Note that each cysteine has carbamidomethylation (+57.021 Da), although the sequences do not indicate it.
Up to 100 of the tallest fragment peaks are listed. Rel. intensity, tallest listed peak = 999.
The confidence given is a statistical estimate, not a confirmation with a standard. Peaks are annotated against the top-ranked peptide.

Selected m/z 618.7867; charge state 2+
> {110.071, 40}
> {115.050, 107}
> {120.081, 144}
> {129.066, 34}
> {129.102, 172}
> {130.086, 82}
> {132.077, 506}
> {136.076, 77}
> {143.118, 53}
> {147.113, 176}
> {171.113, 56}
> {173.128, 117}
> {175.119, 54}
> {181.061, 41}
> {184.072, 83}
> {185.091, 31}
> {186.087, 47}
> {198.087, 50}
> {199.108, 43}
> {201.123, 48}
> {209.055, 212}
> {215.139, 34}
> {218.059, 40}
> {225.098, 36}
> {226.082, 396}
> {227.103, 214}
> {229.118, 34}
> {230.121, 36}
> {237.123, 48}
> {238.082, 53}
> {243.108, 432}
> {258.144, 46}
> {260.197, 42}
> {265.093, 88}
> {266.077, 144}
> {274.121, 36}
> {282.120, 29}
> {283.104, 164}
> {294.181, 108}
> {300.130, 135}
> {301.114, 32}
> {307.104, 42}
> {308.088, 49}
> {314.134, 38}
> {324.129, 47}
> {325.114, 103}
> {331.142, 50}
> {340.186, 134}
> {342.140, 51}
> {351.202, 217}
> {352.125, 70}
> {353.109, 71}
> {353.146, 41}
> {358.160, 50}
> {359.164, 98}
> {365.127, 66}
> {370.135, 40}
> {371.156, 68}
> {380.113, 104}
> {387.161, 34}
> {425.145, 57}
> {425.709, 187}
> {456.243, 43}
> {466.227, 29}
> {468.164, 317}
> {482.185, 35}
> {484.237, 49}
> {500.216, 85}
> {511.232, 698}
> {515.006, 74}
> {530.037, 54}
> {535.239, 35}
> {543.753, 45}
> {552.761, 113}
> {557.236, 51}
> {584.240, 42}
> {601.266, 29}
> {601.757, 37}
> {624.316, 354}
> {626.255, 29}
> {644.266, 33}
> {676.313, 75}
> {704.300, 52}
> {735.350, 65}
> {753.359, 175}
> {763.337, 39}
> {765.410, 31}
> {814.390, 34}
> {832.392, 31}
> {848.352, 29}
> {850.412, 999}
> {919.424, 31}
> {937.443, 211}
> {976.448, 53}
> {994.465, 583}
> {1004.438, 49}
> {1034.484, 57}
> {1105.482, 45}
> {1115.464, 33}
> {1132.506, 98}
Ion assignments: 120.08 -> F immonium | 129.10 -> y1-H2O | 130.09 -> y1-NH3 | 147.11 -> y1 | 185.09 -> internal SP | 186.09 -> internal QG | 199.11 -> internal PE-CO | 218.06 -> internal CG | 225.10 -> b2-H2O | 226.08 -> b2-NH3 | 227.10 -> internal PE | 243.11 -> b2 | 274.12 -> internal IC | 282.12 -> b3-H2O | 283.10 -> b3-NH3 | 294.18 -> y2 | 300.13 -> b3 | 314.13 -> internal SPE | 331.14 -> internal ICG | 340.19 -> internal PEI | 351.20 -> y3 | 359.16 -> a4 | 365.13 -> internal CGF | 370.14 -> b4-NH3 | 371.16 -> internal GSPE | 387.16 -> b4 | 425.71 -> y7++ | 500.22 -> internal PEIC | 511.23 -> y4 | 552.76 -> y10-H2O++ | 557.24 -> internal PEICG | 624.32 -> y5 | 735.35 -> y6-H2O | 753.36 -> y6 | 850.41 -> y7 | 937.44 -> y8 | 976.45 -> y9-H2O | 994.47 -> y9
Candidate: NQGSPEICGFK
Posterior probability: 99%
Error: -1.3 ppm; Backbone bonds with an ion: 9 of 10; From protein: Dedicator of cytokinesis protein 8 (DOCK8, Q8NF50); Species: Homo sapiens; Precursor neutral mass: 1235.559 Da; Residues the ladder does not order: N1-Q2

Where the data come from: Source species: Homo sapiens. Proteins were proteolysed with trypsin. Fragmentation type: HCD.